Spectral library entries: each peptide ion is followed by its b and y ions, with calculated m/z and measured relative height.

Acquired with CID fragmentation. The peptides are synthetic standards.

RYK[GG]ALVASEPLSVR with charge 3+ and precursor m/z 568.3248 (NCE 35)
175.119(5%) = y1
274.187(6%) = y2
281.658(1%) = b3²⁺
286.182(38%) = y5²⁺
317.177(1%) = b4²⁺
320.172(6%) = b2
350.703(6%) = y6²⁺
361.219(14%) = y3
373.719(17%) = b5²⁺
394.219(7%) = y7²⁺
423.253(65%) = b6²⁺
429.738(9%) = y8²⁺
458.772(100%) = b7²⁺
474.303(11%) = y4
479.272(11%) = y9²⁺
502.288(35%) = b8²⁺
535.814(8%) = y10²⁺
562.310(12%) = b3
571.356(7%) = y5
615.336(6%) = b10²⁺
633.347(10%) = b4
671.878(5%) = b11²⁺
700.399(30%) = y6
715.394(5%) = b12²⁺
746.431(23%) = b5
764.928(6%) = b13²⁺
787.431(67%) = y7
845.499(24%) = b6
858.468(45%) = y8
916.536(11%) = b7
957.536(9%) = y9
1003.568(2%) = b8
1132.611(9%) = b9

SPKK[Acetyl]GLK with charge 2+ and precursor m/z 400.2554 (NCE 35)
147.113(41%) = y1
185.092(3%) = b2
242.150(9%) = b4²⁺
244.166(2%) = y4²⁺
260.197(20%) = y2
270.661(1%) = b5²⁺
308.213(1%) = y5²⁺
313.187(19%) = b3
317.218(88%) = y3
327.203(3%) = b6²⁺
483.293(56%) = b4
487.324(47%) = y4
540.314(22%) = b5
615.419(1%) = y5
653.398(100%) = b6

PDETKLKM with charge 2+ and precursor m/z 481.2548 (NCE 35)
150.058(4%) = y1
213.087(2%) = b2
278.153(2%) = y2
342.130(3%) = b3
375.215(1%) = y6²⁺
391.237(2%) = y3
406.729(100%) = b7²⁺
432.728(1%) = y7²⁺
443.177(6%) = b4
519.332(2%) = y4
571.272(4%) = b5
620.380(4%) = y5
684.356(5%) = b6
812.451(7%) = b7

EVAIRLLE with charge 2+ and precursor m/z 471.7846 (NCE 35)
148.060(65%) = y1
229.118(31%) = b2
261.145(35%) = y2
300.155(8%) = b3
322.211(27%) = y5²⁺
341.716(6%) = b6²⁺
357.729(37%) = y6²⁺
374.229(22%) = y3
398.258(24%) = b7²⁺
407.263(8%) = y7²⁺
413.239(22%) = b4
530.330(100%) = y4
569.341(4%) = b5
643.414(24%) = y5
682.425(10%) = b6
714.451(61%) = y6
795.509(20%) = b7

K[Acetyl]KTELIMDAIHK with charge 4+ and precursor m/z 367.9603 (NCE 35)
142.589(2%) = y2²⁺
147.113(4%) = y1
156.769(3%) = y4³⁺
199.132(6%) = y3²⁺
200.631(2%) = b3²⁺
214.799(1%) = b5³⁺
234.650(39%) = y4²⁺
238.792(2%) = y6³⁺
265.153(8%) = b4²⁺
276.486(17%) = y7³⁺
284.172(11%) = y2
292.164(6%) = y5²⁺
296.174(2%) = b7³⁺
299.208(23%) = b2
314.181(8%) = y8³⁺
321.695(32%) = b5²⁺
357.195(3%) = y9³⁺
357.684(100%) = y6²⁺
378.237(8%) = b6²⁺
390.878(1%) = y10³⁺
397.256(8%) = y3
400.255(3%) = b3
414.226(64%) = y7²⁺
433.576(5%) = y11³⁺
441.576(3%) = b11³⁺
443.757(5%) = b7²⁺
468.293(8%) = y4
470.768(30%) = y8²⁺
501.270(30%) = b8²⁺
529.298(15%) = b4
536.789(7%) = b9²⁺
583.320(22%) = y5
585.813(2%) = y10²⁺
642.382(25%) = b5
714.360(8%) = y6
755.466(7%) = b6

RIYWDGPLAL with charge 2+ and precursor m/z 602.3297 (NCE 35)
203.139(4%) = y2
413.276(2%) = y4
433.256(3%) = b3
470.297(4%) = y5
501.264(16%) = b8²⁺
536.782(100%) = b9²⁺
585.324(6%) = y6
619.335(5%) = b4
734.362(4%) = b5
771.404(3%) = y7
791.383(3%) = b6
1001.520(10%) = b8
1072.557(4%) = b9

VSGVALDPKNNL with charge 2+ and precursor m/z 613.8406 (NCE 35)
187.108(2%) = b2
244.129(8%) = b3
246.145(1%) = y2
343.198(12%) = b4
360.188(2%) = y3
414.235(16%) = b5
442.745(10%) = y8²⁺
488.283(5%) = y4
491.272(4%) = b10²⁺
492.280(2%) = y9²⁺
520.790(6%) = y10²⁺
527.319(33%) = b6
548.293(44%) = b11²⁺
564.306(7%) = y11²⁺
585.336(100%) = y5
642.346(39%) = b7
700.362(47%) = y6
739.398(1%) = b8
813.446(40%) = y7
867.493(9%) = b9
884.484(55%) = y8
981.536(8%) = b10
983.552(3%) = y9
1040.573(7%) = y10
1095.579(2%) = b11
1127.605(2%) = y11

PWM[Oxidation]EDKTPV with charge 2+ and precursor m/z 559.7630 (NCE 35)
215.139(100%) = y2
284.139(51%) = b2
316.187(22%) = y3
344.679(4%) = y6²⁺
418.197(1%) = y7²⁺
431.175(19%) = b3
444.282(9%) = y4
452.697(9%) = b7²⁺
501.223(33%) = b8²⁺
511.237(14%) = y8²⁺
675.244(21%) = b5
688.351(12%) = y6
803.339(58%) = b6
835.387(35%) = y7
904.387(82%) = b7
1021.466(4%) = y8

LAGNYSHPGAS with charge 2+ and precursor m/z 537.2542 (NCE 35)
185.128(19%) = b2
234.108(1%) = y3
242.150(4%) = b3
331.161(32%) = y4
356.193(9%) = b4
359.661(3%) = y7²⁺
416.683(2%) = y8²⁺
420.704(2%) = b8²⁺
445.194(19%) = y9²⁺
449.214(7%) = b9²⁺
468.220(11%) = y5
480.712(15%) = y10²⁺
484.733(47%) = b10²⁺
519.256(44%) = b5
555.252(48%) = y6
606.288(2%) = b6
718.315(48%) = y7
743.347(35%) = b7
832.358(10%) = y8
840.400(3%) = b8
889.380(100%) = y9
897.421(2%) = b9
960.417(15%) = y10
968.458(4%) = b10

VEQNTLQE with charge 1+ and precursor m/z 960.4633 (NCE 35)
357.177(4%) = b3
389.203(1%) = y3
471.220(4%) = b4
490.251(5%) = y4
572.267(19%) = b5
604.294(6%) = y5
685.352(100%) = b6
732.352(19%) = y6
813.410(69%) = b7

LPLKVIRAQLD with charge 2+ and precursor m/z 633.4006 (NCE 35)
211.144(9%) = b2
247.129(3%) = y2
276.199(1%) = b5²⁺
324.228(12%) = b3
358.208(1%) = y6²⁺
446.225(2%) = y4
452.323(21%) = b4
471.790(18%) = y8²⁺
510.340(68%) = b9²⁺
528.332(17%) = y9²⁺
551.392(22%) = b5
566.882(96%) = b10²⁺
576.859(81%) = y10²⁺
602.326(30%) = y5
664.476(12%) = b6
715.410(71%) = y6
814.478(100%) = y7
820.577(12%) = b7
891.614(8%) = b8
942.573(44%) = y8
1019.672(7%) = b9
1055.657(24%) = y9
1152.710(3%) = y10

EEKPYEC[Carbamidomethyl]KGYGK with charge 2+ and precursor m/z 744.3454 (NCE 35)
367.198(3%) = y3
387.187(1%) = b3
424.219(10%) = y4
551.255(11%) = y9²⁺
552.314(5%) = y5
615.303(36%) = y10²⁺
647.304(2%) = b5
671.293(27%) = b11²⁺
679.824(35%) = y11²⁺
712.345(19%) = y6
776.346(3%) = b6
841.387(7%) = y7
1004.451(6%) = y8
1064.472(6%) = b8
1101.503(100%) = y9
1229.598(2%) = y10
1284.557(4%) = b10
1341.578(3%) = b11